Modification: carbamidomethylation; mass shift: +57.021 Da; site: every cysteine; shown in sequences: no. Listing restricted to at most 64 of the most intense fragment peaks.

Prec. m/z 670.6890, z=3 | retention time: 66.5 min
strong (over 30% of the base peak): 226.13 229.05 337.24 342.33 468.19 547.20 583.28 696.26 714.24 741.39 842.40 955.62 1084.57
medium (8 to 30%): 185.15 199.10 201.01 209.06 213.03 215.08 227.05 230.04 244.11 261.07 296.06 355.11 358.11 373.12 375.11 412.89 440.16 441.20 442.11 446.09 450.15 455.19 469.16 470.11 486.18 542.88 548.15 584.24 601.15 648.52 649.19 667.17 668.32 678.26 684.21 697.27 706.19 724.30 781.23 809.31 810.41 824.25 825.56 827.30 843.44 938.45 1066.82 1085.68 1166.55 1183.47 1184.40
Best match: EDKIDILVELTGHTANNK
Certainty: 0.99
Formula: C86H144N24O31 | Monoisotopic mass: 2009.0429 Da | Intensity explained: 51%
Assignments:
- y2-NH3 or b4++, 244.11
- y2, 261.07
- b3-H2O, 355.11
- y3-NH3 or b6++, 358.11
- b3, 373.12
- y3, 375.11
- y4, 446.09
- b4-H2O, 468.19
- b4-H2O 13C, 469.16
- b4, 486.18
- y10++, 542.88
- y5, 547.20
- y5 13C, 548.15
- b5, 601.15
- y12++, 649.19
- y6-NH3, 667.17
- y6, 684.21
- b6-H2O or y13-H2O++, 696.26
- b6, 714.24
- y7, 741.39
- b7-H2O or b15-H2O++, 809.31
- y8-H2O, 824.25
- b7, 827.30
- y8, 842.40
- y8 13C, 843.44
- y9, 955.62
- y10, 1084.57
- y10 13C, 1085.68
- y11, 1183.47
- y11 13C, 1184.40

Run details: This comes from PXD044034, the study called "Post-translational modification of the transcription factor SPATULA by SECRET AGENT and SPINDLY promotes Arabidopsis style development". Species: Arabidopsis thaliana. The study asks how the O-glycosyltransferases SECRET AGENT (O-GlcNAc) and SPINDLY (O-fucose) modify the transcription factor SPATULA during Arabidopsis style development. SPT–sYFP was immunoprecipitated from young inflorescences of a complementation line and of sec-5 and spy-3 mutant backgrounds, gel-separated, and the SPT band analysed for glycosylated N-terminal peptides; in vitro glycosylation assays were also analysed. Conditions of this sample: material: inflorescence. Protease for the digest: trypsin. Peptides were fragmented with HCD and the spectra were recorded on Orbitrap Fusion. Fragment m/z values are accurate only to about 0.5.